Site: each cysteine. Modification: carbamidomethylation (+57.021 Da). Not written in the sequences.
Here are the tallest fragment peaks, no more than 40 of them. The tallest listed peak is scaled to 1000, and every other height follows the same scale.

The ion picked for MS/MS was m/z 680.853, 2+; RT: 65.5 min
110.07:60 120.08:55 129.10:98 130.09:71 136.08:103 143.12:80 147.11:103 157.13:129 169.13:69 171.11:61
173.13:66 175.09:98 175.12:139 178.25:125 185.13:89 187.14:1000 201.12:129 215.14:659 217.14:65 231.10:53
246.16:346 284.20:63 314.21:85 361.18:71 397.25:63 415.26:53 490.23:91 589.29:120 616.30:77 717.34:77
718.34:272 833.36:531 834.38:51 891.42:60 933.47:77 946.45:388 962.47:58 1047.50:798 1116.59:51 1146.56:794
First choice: TIVTLDEVEDAR
Assignment confidence: 99%
Modified residues: none
Elemental formula: C57H97N15O23
Explained intensity: 76%
Bond coverage: 10 of 11
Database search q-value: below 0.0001
Order not fixed by the main ion series: T1-I2
Peak identities: 187.14 (a2), 1047.50 (y9), 1146.56 (y10), 215.14 (b2), 833.36 (y7), 946.45 (y8), 246.16 (y2), 718.34 (y6), 175.12 (y1), 201.12 (internal VT), 589.29 (y5), 490.23 (y4), 314.21 (b3), 361.18 (y3), 173.13 (internal VT-CO), 397.25 (b4-H2O), 415.26 (b4)

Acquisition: Source organism: Moorella thermoacetica ATCC 39073. Sample conditions: strain: ATCC 39073. The proteins were cleaved with trypsin. Peptides were fragmented with HCD and the spectra were recorded on Orbitrap Fusion Lumos.